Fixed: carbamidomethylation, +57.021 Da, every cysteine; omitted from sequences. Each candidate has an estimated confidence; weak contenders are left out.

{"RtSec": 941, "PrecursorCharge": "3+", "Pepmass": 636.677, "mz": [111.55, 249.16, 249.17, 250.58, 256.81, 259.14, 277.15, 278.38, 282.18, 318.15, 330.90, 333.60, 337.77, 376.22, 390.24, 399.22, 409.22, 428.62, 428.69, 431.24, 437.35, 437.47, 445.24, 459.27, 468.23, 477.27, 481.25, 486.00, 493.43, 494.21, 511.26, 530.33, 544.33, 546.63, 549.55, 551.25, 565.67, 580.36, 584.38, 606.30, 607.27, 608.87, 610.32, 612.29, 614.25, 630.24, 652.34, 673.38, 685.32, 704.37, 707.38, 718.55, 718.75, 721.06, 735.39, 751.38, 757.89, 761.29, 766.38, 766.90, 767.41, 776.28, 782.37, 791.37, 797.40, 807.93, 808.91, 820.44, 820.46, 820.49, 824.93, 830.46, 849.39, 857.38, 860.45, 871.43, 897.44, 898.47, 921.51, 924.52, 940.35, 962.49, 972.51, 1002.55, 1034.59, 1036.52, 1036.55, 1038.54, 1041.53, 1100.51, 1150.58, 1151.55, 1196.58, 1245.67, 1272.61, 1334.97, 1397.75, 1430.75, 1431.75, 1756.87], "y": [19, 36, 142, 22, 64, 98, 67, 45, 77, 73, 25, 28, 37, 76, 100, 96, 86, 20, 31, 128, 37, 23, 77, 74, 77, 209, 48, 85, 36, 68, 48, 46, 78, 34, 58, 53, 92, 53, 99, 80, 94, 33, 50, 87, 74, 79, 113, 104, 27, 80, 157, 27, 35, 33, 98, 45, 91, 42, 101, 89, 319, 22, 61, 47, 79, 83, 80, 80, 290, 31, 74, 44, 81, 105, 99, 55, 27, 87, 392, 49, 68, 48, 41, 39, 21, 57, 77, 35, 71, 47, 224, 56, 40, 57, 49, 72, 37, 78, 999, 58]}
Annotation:
- 431.24: y3
- 544.33: y4
- 707.38: y5
- 820.46: y6
- 921.51: y7
- 1036.55: y8
- 1150.58: y9
- 1431.75: y12
- 766.90: y13(2+)
- 277.15: b2
- 376.22: b3
- 477.27: b4
- 807.93: b14(2+)
- 1245.67: y10-H2O
- 757.89: y13-H2O(2+)
- 259.14: b2-H2O
- 459.27: b4-H2O
- 249.16: a2
- 282.18: internal PAL
- 390.24: internal LYL
- 612.29: internal PALNDT
ID: LYVTPALNDTLYLHFK (99%)
Mods: none
Elemental formula: C92H138N20O24
Monoisotopic mass: 1907.0193 Da
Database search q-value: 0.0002
Protein match: Dynein axonemal assembly factor 1 (Dnaaf1, Q9D2H9)
Precursor neutral mass: 1907.009 Da

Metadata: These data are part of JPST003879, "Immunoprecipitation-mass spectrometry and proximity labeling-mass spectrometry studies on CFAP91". This sample is of Mus musculus origin. Experimental condition: method: nanoLC-MS/MS, timsTOF Pro. Proteolysis was carried out with trypsin.